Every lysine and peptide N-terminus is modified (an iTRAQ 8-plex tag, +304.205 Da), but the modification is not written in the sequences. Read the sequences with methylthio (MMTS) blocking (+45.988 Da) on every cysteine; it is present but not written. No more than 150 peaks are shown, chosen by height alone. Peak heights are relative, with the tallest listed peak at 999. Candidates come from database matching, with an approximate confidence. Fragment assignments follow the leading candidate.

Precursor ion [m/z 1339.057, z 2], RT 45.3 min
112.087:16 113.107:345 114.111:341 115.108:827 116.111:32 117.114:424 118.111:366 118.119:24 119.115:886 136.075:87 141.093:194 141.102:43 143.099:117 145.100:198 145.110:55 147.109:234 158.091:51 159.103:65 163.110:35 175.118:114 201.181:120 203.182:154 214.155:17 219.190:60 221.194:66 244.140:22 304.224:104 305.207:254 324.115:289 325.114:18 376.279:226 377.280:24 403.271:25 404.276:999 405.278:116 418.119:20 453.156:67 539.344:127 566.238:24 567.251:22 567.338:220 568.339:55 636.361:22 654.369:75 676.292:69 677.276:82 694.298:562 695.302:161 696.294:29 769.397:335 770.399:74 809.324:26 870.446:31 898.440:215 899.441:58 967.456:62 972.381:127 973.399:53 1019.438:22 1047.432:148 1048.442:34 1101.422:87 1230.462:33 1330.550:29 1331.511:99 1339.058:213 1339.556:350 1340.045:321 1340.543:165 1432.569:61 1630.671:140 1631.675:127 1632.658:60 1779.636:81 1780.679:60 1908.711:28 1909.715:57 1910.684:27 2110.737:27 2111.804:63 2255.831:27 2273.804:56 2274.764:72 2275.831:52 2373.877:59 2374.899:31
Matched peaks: 112.087 = imm R-NH3; 113.107 = reporter; 114.111 = reporter; 115.108 = reporter; 116.111 = reporter; 117.114 = reporter; 118.111 = reporter; 118.119 = reporter; 119.115 = reporter; 136.075 = imm Y; 158.091 = y(1)-NH3; 175.118 = y(1); 324.115 = y(2); 376.279 = a(1); 377.280 = a(1) isotope; 404.276 = b(1); 405.278 = b(1) isotope; 453.156 = y(3); 539.344 = a(2); 566.238 = y(4); 567.338 = b(2); 568.339 = b(2) isotope; 636.361 = b(3)-H2O; 654.369 = b(3); 676.292 = y(5)-H2O; 677.276 = y(5)-NH3; 694.298 = y(5); 695.302 = y(5) isotope; 769.397 = b(4); 770.399 = b(4) isotope; 809.324 = y(6); 870.446 = a(5); 898.440 = b(5); 899.441 = b(5) isotope; 972.381 = y(7); 1019.438 = a(6); 1047.432 = b(6); 1048.442 = b(6) isotope; 1101.422 = y(8); 1230.462 = y(9); 1330.550 = parent-NH3 2+; 1331.511 = y(10); 1432.569 = y(11); 1630.671 = y(13); 1631.675 = y(13) isotope; 1779.636 = y(14); 1908.711 = y(15); 1909.715 = y(15) isotope; 2110.737 = y(17); 2255.831 = y(18)-H2O; 2273.804 = y(18)
Rank 1: VYSDECPTTTEEYDQIECR (prob. 0.99)
Modifications: only the fixed ones
Molecular formula: C103[13C]7H169N26[15N]O42S4
Calculated monoisotopic mass: 2676.1006 Da
Intensity explained: 71%
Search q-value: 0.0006
Order not shown by the fragments: P7-T8

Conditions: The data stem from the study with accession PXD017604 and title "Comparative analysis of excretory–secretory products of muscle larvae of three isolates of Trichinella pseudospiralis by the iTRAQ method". Sample origin: Trichinella pseudospiralis. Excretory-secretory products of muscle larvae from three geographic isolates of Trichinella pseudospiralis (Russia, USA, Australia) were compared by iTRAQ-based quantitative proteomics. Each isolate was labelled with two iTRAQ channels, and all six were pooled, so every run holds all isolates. The sample: material: excretory-secretory products of muscle larvae; time: muscle larva stage; isolates mixed: USA, Australia, Russia (2 channels each). Proteolysis: trypsin. Note that the instrument was Q Exactive.